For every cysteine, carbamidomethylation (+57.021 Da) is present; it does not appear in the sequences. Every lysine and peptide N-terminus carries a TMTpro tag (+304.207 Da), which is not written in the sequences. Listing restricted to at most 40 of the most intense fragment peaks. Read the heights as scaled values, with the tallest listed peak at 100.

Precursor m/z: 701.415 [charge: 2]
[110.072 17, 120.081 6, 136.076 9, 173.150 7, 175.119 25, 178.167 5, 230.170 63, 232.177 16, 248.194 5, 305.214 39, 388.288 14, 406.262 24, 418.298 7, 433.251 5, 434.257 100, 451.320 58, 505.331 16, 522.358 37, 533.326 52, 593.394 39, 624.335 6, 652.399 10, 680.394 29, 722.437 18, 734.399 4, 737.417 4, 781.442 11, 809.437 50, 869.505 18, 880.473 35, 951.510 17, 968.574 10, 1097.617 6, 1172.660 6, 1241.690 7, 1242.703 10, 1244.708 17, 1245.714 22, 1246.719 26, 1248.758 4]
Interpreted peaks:
120.081 → immonium F
305.214 → cleaved tag
406.262 → a1
434.257 → b1
451.320 → y1
505.331 → a2
522.358 → y2
533.326 → b2
593.394 → y3
652.399 → a3
680.394 → b3
722.437 → y4
781.442 → a4
809.437 → b4
869.505 → y5
880.473 → b5
951.510 → b6
968.574 → y6
Peptide: EVFEAAK 99%
Calculated monoisotopic mass: 1400.8161 Da; Intensity explained: 67%; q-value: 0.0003; Source protein: D-3-phosphoglycerate dehydrogenase 2, chloroplastic (PGDH2, O04130); Location: 137-143; Order not fixed by the main ion series: none

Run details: Taxonomy: Arabidopsis thaliana. Experimental condition: material: seedlings; medium: MS solid medium. Protein digestion was performed with trypsin. How were the spectra acquired? On Q Exactive HF, using HCD.